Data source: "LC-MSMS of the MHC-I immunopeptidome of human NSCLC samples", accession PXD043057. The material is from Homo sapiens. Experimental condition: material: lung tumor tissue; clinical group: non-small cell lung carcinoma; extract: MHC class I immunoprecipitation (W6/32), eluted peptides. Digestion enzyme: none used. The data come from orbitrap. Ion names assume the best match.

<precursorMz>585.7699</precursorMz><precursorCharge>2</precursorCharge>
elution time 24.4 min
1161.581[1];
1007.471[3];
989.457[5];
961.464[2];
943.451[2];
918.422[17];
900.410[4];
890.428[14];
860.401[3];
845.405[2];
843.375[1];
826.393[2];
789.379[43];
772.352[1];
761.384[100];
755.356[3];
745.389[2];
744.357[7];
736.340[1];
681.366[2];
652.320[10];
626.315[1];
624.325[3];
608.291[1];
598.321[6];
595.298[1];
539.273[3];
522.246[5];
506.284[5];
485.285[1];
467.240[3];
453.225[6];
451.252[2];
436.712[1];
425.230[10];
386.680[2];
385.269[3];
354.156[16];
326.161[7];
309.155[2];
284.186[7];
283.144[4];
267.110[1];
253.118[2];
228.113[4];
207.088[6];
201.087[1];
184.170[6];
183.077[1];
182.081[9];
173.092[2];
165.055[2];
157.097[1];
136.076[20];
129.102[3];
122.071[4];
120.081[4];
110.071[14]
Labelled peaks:
* 182.08 = y1 +Y
* 253.12 = y2 +A
* 860.40 = y7
* 1007.47 = y8 +F
* 467.24 = b3 +YFR
* 595.30 = b4 +Q
* 652.32 = b5 +G
* 789.38 = b6 +H
* 918.42 = b7 +E
* 989.46 = b8 +A
* 843.38 = y7-NH3
* 772.35 = b6-NH3
* 386.68 = b6-NH3²⁺
* 900.41 = b7-H2O
* 283.14 = a2
* 624.33 = a5
* 761.38 = a6
* 890.43 = a7
* 961.46 = a8
* 110.07 = immonium H
* 120.08 = immonium F
* 136.08 = immonium Y
Rank 1: YFRQGHEAY - secure
Chemical formula: C54H71N15O15 | Calculated mass: 1169.5254 Da | Backbone bonds with an ion: 8 of 8 | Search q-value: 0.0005 | Observed mass: 1169.525 Da